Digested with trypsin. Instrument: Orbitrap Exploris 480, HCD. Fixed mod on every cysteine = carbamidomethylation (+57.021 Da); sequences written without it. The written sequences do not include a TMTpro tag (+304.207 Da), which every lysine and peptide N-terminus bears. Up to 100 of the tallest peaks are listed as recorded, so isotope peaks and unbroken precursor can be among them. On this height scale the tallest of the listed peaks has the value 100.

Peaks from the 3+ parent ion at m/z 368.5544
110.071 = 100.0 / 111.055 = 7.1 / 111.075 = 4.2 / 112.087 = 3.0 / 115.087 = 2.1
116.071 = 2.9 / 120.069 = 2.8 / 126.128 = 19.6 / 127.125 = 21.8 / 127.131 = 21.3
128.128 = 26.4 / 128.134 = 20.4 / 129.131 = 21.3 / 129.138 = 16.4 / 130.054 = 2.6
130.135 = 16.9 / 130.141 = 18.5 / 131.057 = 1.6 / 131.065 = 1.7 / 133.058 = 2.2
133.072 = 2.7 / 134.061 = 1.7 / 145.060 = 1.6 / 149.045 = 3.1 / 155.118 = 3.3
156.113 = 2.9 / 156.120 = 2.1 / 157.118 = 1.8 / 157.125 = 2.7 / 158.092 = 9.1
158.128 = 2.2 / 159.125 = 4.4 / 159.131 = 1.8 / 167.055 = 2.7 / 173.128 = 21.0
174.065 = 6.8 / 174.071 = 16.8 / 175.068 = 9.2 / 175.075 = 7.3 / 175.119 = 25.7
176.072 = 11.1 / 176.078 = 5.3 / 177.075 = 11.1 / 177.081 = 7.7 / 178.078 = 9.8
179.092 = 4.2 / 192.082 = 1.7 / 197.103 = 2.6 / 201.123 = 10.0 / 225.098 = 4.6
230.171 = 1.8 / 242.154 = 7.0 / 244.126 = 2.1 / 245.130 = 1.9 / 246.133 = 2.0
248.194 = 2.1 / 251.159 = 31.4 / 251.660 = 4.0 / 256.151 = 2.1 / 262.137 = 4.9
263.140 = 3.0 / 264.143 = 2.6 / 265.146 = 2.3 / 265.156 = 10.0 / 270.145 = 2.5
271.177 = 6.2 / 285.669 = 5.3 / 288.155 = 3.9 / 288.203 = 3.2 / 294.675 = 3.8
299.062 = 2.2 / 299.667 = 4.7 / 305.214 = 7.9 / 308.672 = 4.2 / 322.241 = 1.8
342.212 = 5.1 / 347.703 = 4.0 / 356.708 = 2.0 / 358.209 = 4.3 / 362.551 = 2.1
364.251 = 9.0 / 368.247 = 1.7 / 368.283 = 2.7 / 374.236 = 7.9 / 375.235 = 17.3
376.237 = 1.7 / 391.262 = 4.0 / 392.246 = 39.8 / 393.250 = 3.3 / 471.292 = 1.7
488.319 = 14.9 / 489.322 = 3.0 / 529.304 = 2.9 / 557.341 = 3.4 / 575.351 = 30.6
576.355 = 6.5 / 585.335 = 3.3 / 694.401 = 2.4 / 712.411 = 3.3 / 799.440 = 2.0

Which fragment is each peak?
Imm-H 110.071
b1 392.246
y5 575.351
tag reporter 128.128
y1 175.119
tag reporter 127.125
tag reporter 127.131
tag reporter 129.131
SL-CO internal 173.128
tag reporter 128.134
tag reporter 126.128
tag reporter 130.141
y3 375.235
tag reporter 130.135
tag reporter 129.138
y4 488.319
SL internal 201.123
b2++ 265.156
y1-NH3 158.092
a1 364.251
cleaved tag 305.214
y5 iso1 576.355
y2-NH3 271.177
b3-H2O++ 299.667
HS internal 225.098
y3-NH3 358.209
Imm-H iso1 111.075
b3++ 308.672
y6-H2O++ 347.703
SLS internal 288.155
y5-H2O 557.341
b1 iso1 393.250
y6 712.411
y2 288.203
Imm-R-NH3 112.087
y4 iso1 489.322
b2 529.304
HS-CO internal 197.103
SLS-H2O internal 270.145
y6-H2O 694.401
b2-H2O++ 256.151
parent-H2O+++ 362.551
y6++ 356.708
y4-NH3 471.292
y3 iso1 376.237

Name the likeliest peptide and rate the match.
SHSLSIR
Est. probability: 0.99
Competing matches: none found

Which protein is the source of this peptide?
WD repeat-containing protein 37 (WDR37, Q9Y2I8), residues 20 to 26.

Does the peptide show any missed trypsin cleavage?
Zero missed sites.

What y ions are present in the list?
y1, y2, y3, y4, y5 and y6.

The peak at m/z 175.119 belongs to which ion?
At m/z 175.119: y1, corresponding to the last residue (R), charge 1+.